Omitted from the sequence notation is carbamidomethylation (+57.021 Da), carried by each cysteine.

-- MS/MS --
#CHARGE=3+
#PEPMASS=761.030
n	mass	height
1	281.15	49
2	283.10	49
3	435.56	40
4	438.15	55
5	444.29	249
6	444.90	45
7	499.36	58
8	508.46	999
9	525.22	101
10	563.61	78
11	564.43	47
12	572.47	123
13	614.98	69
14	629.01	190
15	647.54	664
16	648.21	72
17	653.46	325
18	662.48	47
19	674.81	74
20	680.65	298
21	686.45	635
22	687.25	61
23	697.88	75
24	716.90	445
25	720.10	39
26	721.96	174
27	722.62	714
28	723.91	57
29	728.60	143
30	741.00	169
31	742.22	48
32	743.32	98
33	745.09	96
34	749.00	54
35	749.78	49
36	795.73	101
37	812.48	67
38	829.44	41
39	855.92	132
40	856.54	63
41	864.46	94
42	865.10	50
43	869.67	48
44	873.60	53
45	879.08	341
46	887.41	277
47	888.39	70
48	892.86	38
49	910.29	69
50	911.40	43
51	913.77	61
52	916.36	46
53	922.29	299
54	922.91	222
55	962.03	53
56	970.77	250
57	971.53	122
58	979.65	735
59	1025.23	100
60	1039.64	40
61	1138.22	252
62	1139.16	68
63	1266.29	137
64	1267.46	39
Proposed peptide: (pyro)-QLVNSS(ph)FADLQKPQTELDGK (95%)
Mods: cyclisation to pyroglutamate on the N-terminus and phosphorylation on S6
Monoisotopic mass: 2280.0675 Da
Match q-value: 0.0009
Neutral mass: 2280.068 Da
Order taken from the database: Q1-V3, P13-T15, E16-D18, G19-K20
Peaks accounted for:
281.15  y5^2
887.41  y8
444.29  y8^2
508.46  y9^2
572.47  y10^2
629.01  y11^2
721.96  y13^2
795.73  y14^2
879.08  y15^2
922.29  y16^2
979.65  y17^2
653.46  y17^3
438.15  b4
525.22  b5
910.29  b8
1025.23  b9
1138.22  b10
1266.29  b11
1039.64  b18^2
873.60  y16-98^2
686.45  y12^2 or y18^3
970.77  y17-17^2 or y17-18^2
728.60  parent-98^3
888.39  y8 isotope
911.40  b8 isotope
1139.16  b10 isotope
1267.46  b11 isotope

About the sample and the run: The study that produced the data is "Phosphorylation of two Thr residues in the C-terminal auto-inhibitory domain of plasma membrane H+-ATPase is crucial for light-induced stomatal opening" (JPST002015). The sample under study is from Arabidopsis thaliana. Sample conditions: material: guard cell protoplasts; extract: phosphopeptides (HAMMOC enrichment). The enzyme used for digestion was trypsin. MS/MS acquired on LTQ Orbitrap. The fragment scans are low resolution (about ±0.5 m/z).